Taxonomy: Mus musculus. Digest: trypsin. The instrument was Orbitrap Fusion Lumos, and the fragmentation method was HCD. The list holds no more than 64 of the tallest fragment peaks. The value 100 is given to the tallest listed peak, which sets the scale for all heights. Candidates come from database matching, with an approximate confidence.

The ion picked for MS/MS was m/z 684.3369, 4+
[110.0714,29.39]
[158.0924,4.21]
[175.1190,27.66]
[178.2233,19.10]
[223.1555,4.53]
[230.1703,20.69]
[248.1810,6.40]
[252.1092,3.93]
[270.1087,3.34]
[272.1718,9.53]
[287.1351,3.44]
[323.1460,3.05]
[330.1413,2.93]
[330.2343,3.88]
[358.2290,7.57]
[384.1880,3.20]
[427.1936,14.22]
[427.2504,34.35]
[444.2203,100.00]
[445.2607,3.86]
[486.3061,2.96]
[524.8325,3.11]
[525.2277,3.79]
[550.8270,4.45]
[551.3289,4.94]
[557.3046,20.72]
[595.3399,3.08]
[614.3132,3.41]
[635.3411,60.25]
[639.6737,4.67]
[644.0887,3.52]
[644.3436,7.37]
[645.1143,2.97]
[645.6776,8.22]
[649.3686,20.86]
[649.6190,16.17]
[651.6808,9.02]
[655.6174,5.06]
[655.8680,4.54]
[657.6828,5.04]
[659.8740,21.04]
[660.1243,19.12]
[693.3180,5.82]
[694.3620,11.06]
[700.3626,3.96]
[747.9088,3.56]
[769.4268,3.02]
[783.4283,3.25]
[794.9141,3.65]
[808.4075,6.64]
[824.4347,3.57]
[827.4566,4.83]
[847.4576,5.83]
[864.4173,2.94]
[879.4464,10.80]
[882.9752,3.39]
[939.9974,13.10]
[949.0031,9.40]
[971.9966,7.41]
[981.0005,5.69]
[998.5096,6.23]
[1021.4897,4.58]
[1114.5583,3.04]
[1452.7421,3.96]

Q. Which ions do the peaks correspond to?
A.
  175.1190 y1
  444.2203 y4
  557.3046 y5
  694.3620 y6
  808.4075 y7
  879.4464 y8
  358.2290 b1
  525.2277 b2
  693.3180 b4
  614.3132 b8++
  864.4173 b13++
  158.0924 y1-NH3
  330.1413 y3-NH3
  427.1936 y4-NH3
  427.2504 b2-H3PO4
  595.3399 b4-H3PO4
  971.9966 b16-H3PO4++
  330.2343 a1
  252.1092 int(NH)
  270.1087 int(PGD)
  323.1460 int(ANH)
  110.0714 H immonium
  230.1703 cleaved tag

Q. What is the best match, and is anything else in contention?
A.
- [+229.1629]-QS[+79.9663]PALQHRPM[+15.9949]GQAQANHIPGDR: very high, 99%

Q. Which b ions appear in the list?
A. b1, b2, b4, b8 and b13.